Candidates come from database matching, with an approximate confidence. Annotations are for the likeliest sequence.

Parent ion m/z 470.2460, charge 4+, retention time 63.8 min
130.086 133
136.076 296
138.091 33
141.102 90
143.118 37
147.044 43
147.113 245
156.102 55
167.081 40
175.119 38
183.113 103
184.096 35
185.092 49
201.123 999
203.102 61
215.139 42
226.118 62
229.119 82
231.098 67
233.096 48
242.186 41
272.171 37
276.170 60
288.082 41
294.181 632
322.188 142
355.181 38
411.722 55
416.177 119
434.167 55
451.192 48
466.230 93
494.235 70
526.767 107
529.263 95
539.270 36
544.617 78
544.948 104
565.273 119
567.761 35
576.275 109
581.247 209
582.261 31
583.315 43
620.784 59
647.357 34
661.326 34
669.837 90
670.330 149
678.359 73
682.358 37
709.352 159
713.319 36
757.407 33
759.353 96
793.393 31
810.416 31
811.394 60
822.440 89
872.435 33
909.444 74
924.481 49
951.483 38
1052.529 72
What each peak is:
m/z 147.113: y1
m/z 294.181: y2
m/z 466.230: y4
m/z 709.352: y6
m/z 355.181: y6++
m/z 822.440: y7
m/z 411.722: y7++
m/z 951.483: y8
m/z 1052.529: y9
m/z 526.767: y9++
m/z 583.315: y10++
m/z 647.357: y11++
m/z 229.119: b2
m/z 130.086: y1-NH3
m/z 276.170: y2-H2O
m/z 201.123: a2
m/z 203.102: TE-CO internal
m/z 215.139: IT internal
m/z 231.098: TE internal
m/z 242.186: KI internal
m/z 288.082: DGD internal
m/z 416.177: KDGD internal
Candidate sequences:
- DLQNNKITEIKDGDFK (confidence 0.99)
PTMs: none | Chemical formula: C81H132N22O29 | Theoretical neutral mass: 1876.9531 Da | Bond coverage: 10 of 15 | Source protein: Decorin (DCN, P07585) | Protein positions: 87-102 | Taxon: Homo sapiens | Precursor neutral mass: 1876.955 Da | Stretches of unproven order: D1-L2, Q3-N5, K11-D12, G13-D14

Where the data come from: Sample origin: Homo sapiens. These are HCD spectra.